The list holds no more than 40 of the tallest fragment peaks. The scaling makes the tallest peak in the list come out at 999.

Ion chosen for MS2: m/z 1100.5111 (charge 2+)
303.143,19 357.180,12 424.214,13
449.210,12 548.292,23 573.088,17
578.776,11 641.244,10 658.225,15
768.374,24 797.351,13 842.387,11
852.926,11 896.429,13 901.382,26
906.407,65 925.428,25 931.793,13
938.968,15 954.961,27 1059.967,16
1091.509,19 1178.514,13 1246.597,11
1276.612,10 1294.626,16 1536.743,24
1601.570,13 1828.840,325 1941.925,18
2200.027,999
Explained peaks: 906.407 (y8), 1828.840 (y17), 1941.925 (y18), 1294.626 (b12), 1178.514 (b11-NH3), 1276.612 (b12-H2O), 1091.509 (p-H2O^2+), 2200.027 (p)
Suggested sequence: EEIPPADLSDQVPDTESETK 60%; alternatively another sequence or form 40%
Measured neutral mass: 2199.008 Da

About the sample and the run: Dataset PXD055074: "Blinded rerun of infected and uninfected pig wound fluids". The sample comes from Sus scrofa domesticus. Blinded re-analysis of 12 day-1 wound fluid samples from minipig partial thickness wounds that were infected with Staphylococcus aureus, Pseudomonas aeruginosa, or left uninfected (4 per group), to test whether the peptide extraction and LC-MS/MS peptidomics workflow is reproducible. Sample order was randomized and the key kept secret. The sample: material: wound fluid from dressing; time: 24 hours post infection (day 1); extract: endogenous peptides (30 kDa filtrate). The sample was digested using trypsin. Instrument: timsTOF HT.